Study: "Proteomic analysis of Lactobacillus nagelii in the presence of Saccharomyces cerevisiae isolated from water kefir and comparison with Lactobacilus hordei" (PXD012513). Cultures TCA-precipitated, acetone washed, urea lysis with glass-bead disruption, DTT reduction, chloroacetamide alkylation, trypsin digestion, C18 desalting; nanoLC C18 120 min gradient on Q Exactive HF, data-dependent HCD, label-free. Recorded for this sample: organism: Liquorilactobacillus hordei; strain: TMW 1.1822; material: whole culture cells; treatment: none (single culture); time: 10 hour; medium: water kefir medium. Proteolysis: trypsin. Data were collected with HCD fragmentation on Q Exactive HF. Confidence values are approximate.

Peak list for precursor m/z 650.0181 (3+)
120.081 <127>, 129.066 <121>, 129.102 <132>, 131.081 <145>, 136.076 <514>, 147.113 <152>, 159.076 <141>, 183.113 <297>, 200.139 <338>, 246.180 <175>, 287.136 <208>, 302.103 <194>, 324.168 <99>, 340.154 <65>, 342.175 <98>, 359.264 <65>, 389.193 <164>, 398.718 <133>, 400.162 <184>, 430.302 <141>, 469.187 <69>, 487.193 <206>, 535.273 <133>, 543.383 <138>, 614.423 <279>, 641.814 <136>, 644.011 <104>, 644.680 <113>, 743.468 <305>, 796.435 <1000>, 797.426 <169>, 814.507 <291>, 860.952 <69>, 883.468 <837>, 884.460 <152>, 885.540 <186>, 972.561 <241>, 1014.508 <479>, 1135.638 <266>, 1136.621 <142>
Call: QVEDNKVYSAAEAIALVK
Est. probability: 0.99
Modified residues: none
Formula: C86H142N22O29
Monoisotopic mass: 1947.0313 Da
Matched intensity: 54%
Bonds covered: 13 of 17
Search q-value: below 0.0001
Residues the ladder does not order: Q1-V2, D4-V7
Fragment ions: [(129.102, "y1-H2O"), (131.081, "SA-CO internal"), (136.076, "imm. Y"), (147.113, "y1"), (159.076, "SA internal"), (200.139, "a2"), (246.180, "y2"), (340.154, "b3-NH3"), (359.264, "y3"), (430.302, "y4"), (543.383, "y5"), (614.423, "y6"), (644.011, "precursor-H2O(3+)"), (743.468, "y7"), (796.435, "y15(2+)"), (814.507, "y8"), (860.952, "y16(2+)"), (885.540, "y9"), (972.561, "y10"), (1135.638, "y11")]